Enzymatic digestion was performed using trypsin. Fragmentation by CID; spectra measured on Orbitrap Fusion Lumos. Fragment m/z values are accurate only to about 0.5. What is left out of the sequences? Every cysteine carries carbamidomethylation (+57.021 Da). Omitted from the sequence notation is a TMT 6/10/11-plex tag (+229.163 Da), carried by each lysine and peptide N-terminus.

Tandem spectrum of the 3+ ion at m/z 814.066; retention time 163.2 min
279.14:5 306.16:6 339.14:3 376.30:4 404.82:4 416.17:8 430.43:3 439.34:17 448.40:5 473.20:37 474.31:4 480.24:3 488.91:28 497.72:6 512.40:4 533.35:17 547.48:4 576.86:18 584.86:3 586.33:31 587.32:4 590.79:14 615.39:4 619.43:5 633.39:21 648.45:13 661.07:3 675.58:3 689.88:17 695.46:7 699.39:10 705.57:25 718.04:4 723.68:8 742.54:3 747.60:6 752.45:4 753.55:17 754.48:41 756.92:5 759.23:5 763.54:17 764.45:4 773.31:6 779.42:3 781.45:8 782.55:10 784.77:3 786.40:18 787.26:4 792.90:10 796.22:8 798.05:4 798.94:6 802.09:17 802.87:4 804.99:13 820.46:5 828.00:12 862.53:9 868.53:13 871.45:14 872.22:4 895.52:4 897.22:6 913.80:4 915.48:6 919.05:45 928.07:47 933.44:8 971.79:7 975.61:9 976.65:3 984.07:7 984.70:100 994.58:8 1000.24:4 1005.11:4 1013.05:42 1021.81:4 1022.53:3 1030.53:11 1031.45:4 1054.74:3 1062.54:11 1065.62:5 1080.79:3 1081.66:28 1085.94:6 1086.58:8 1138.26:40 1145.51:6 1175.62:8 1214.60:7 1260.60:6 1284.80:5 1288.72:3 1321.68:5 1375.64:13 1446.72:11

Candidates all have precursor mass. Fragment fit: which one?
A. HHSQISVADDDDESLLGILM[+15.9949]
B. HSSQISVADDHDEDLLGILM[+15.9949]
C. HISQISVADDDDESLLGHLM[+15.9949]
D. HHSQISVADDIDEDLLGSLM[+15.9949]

Answer: C (HISQISVADDDDESLLGHLM[+15.9949]). Ion types: b and y; matched: 6 for A, 8 for B, 34 for C and 5 for D.

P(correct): 99%
Fragment ions:
mz,ion
279.14,y2+
416.17,y3+
473.20,y4+
586.33,y5+
699.39,y6+
786.40,y7+
915.48,y8+
1030.53,y9+
1145.51,y10+
1260.60,y11+
1375.64,y12+
1446.72,y13+
723.68,y13++
773.31,y14++
480.24,b2+
695.46,b4+
895.52,b6+
994.58,b7+
1065.62,b8+
533.35,b8++
590.79,b9++
648.45,b10++
763.54,b12++
828.00,b13++
871.45,b14++
928.07,b15++
984.70,b16++
1013.05,b17++
1081.66,b18++
1138.26,b19++
754.48,b12-H2O++
862.53,b14-H2O++
919.05,b15-H2O++
975.61,b16-H2O++
474.31,y4+ isotope
587.32,y5+ isotope
787.26,y7+ isotope
1031.45,y9+ isotope